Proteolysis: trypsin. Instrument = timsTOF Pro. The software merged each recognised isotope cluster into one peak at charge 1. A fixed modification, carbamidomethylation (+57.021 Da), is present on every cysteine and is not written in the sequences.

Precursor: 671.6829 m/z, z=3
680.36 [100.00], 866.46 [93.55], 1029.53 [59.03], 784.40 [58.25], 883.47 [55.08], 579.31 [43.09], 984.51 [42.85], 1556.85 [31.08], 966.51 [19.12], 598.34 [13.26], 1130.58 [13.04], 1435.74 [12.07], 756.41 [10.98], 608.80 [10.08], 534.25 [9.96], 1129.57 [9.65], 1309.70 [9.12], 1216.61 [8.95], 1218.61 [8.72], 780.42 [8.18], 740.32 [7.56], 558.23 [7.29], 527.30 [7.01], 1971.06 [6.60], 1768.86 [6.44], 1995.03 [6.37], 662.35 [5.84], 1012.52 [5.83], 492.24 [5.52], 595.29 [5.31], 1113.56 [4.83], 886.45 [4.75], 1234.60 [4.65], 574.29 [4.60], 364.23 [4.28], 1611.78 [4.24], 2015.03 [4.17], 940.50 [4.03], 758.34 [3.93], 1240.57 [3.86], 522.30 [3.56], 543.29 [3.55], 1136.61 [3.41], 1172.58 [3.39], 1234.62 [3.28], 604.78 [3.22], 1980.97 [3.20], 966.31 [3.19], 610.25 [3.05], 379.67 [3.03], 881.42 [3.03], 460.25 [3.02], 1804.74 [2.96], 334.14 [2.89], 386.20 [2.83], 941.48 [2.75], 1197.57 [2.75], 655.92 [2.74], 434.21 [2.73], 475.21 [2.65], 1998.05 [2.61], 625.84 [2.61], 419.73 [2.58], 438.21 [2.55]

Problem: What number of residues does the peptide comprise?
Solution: 18 residues long.

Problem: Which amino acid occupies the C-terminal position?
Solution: K (lysine).

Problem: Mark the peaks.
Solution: y5+ = 579.31 | y6+ = 680.36 | y8+ = 866.46 | y9+ = 1029.53 | y10+ = 1130.58 | b3+ = 364.23 | b4+ = 527.30 | b5+ = 598.34 | b7+ = 784.40 | b8+ = 883.47 | b9+ = 984.51 | b10++ = 574.29 | b11+ = 1234.62 | y6-H2O+ = 662.35 | y10-NH3+ = 1113.56 | y16-H2O+ = 1768.86 | y17-H2O++ = 941.48 | b9-H2O+ = 966.51 | b10-H2O+ = 1129.57 | b11-H2O+ = 1216.61 | b11-H2O++ = 608.80 | a7+ = 756.41

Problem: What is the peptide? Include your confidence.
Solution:
1) LLHYAGEVTYSVTGFLDK | 0.99

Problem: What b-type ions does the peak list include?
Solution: b3, b4, b5, b7, b8, b9, b10 and b11.

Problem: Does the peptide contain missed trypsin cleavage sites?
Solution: None.

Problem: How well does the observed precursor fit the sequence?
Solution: A theoretical m/z of 671.6824 puts the error at +0.7 ppm.